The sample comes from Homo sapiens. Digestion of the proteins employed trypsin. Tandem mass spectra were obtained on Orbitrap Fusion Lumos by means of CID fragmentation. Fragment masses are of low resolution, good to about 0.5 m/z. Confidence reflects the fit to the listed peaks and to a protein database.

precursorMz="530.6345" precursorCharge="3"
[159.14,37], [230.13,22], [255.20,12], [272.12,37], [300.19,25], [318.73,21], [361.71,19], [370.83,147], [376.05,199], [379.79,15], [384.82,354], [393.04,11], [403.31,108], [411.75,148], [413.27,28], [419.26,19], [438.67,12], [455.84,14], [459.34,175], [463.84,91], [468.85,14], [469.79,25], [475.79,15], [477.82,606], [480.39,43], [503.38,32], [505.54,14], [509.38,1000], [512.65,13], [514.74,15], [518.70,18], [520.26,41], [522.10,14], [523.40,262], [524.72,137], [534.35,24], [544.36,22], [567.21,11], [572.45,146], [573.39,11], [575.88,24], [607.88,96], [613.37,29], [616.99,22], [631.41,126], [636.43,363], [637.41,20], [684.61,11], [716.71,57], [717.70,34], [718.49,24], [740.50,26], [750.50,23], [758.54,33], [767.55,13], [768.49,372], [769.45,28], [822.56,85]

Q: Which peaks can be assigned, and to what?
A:
523.40	y2 +M[Oxidation]K[TMT6plex]
636.43	y3 +L
318.73	y3^2
822.56	y4 +W
411.75	y4^2
480.39	y5^2 +H
544.36	b3 +[TMT6plex]-NLS
631.41	b4 +S
768.49	b5 +H
384.82	b5^2
477.82	b6^2 +W
534.35	b7^2 +L
607.88	b8^2 +M[Oxidation]
613.37	b4-18
750.50	b5-18
524.72	precursor-18^3
159.14	Imm-W
637.41	y3 iso1
769.45	b5 iso1

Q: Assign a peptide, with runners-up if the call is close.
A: [TMT6plex]-NLSSHWLM[Oxidation]K[TMT6plex] (high)

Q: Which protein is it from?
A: Thymocyte nuclear protein 1 (THYN1, Q9P016), residues 52 to 60.

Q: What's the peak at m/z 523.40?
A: m/z 523.40 is due to y2, that is, the last 2 residues (MK), charge 1+.

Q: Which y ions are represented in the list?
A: y2, y3, y4 and y5.